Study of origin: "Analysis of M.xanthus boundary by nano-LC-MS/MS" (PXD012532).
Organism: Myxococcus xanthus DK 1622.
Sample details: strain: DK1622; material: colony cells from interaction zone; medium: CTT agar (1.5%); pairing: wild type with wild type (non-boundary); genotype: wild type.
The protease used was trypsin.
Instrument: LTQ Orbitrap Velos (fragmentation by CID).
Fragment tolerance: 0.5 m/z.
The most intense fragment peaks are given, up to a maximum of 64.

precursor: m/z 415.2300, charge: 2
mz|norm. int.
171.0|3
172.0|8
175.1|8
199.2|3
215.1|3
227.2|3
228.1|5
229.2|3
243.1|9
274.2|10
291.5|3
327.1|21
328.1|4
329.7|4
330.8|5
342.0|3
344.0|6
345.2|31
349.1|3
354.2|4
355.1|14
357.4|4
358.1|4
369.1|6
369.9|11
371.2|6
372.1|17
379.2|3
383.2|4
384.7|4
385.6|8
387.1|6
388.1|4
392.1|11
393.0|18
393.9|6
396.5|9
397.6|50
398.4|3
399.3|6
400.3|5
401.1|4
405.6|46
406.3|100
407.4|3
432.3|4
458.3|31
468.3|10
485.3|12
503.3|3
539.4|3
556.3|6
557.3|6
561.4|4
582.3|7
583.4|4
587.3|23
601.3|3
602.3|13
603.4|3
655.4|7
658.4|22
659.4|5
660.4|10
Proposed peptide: GNAEIAVR
Est. probability: 0.99
Other contenders: none in contention
PTMs: none
Elemental formula: C34H60N12O12
Calculated mass: 828.4454 Da
Explained intensity: 48%
Bond coverage: 6 of 7
Precursor neutral mass: 828.445 Da
Annotated peaks: 406.3: precursor-H2O^2; 345.2: y3; 458.3: y4; 587.3: y5; 658.4: y6; 372.1: b4; 355.1: b4-NH3; 485.3: b5; 468.3: b5-NH3; 274.2: y2; 243.1: b3; 175.1: y1; 172.0: b2; 655.4: b7; 556.3: b6; 659.4: y6 13C; 354.2: b4-H2O; 215.1: a3